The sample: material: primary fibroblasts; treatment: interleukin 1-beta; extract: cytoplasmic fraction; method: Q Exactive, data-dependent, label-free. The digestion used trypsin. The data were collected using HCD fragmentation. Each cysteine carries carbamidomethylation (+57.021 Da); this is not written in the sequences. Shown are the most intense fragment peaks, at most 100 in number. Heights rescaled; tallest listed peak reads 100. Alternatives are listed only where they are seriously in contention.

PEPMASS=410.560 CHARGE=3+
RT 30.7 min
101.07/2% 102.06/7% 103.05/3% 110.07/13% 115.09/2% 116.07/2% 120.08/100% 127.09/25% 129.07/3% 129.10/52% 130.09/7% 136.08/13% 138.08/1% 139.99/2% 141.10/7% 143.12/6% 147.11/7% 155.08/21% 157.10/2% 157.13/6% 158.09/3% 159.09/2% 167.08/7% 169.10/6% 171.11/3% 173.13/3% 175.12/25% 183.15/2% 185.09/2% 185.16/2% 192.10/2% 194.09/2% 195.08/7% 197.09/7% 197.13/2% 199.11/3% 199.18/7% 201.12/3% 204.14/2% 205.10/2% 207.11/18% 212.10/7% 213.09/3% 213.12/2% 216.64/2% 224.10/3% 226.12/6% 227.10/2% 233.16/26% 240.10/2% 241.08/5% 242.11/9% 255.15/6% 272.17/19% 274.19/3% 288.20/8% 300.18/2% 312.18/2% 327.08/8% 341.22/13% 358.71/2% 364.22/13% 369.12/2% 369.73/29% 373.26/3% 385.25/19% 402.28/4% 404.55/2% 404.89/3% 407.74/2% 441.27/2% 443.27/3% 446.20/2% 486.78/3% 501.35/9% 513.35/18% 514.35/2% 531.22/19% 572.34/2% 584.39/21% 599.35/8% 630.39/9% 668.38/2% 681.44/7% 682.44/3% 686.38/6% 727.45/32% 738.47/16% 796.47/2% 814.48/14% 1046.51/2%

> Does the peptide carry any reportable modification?
No.

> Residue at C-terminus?
Arginine, i.e. R.

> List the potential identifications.
QESFGPAKLPR (prob. 99%)

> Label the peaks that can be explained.
mz,ion
101.07,a1+
102.06,immonium E
120.08,immonium F
127.09,internal GP-CO
141.10,internal PA-CO
155.08,internal GP
158.09,y1-NH3+
169.10,internal PA
175.12,y1+
205.10,internal FG
226.12,internal GPA
240.10,b2-H2O+
241.08,b2-NH3+
255.15,y2-NH3+
272.17,y2+
341.22,y6++
369.73,y7++
385.25,y3+
404.55,p-H2O+++
443.27,y8++
486.78,y9++
513.35,y4+
531.22,b5-H2O+
584.39,y5+
681.44,y6+
738.47,y7+

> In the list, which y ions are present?
y1, y2, y3, y4, y5, y6, y7, y8 and y9.